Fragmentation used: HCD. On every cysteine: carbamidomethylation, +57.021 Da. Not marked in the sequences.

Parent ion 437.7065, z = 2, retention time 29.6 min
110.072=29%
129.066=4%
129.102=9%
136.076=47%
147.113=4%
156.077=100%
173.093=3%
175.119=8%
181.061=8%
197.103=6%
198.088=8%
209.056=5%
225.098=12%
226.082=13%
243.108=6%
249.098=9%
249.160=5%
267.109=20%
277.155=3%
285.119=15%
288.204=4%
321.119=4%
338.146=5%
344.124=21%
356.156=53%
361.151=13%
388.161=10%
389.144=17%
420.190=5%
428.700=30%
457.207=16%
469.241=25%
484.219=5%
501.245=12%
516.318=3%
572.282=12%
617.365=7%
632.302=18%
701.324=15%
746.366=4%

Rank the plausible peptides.
QNYLAEH 0.99

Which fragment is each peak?
110.072 immonium H; 136.076 immonium Y; 156.077 y1; 225.098 b2-H2O; 226.082 b2-NH3; 243.108 b2; 249.160 YL-CO internal; 267.109 y2-H2O; 277.155 YL internal; 285.119 y2; 338.146 y3-H2O; 356.156 y3; 388.161 b3-H2O; 389.144 b3-NH3; 428.700 p-H2O 2+; 469.241 y4; 501.245 b4-H2O; 572.282 b5-H2O; 632.302 y5; 701.324 b6-H2O

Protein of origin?
Troponin I, fast skeletal muscle (TNNI2, P48788), residues 42 to 48.

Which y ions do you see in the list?
y1, y2, y3, y4 and y5.

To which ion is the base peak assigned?
The ion y1 accounts for m/z 156.077: the last residue (H), charge 1+.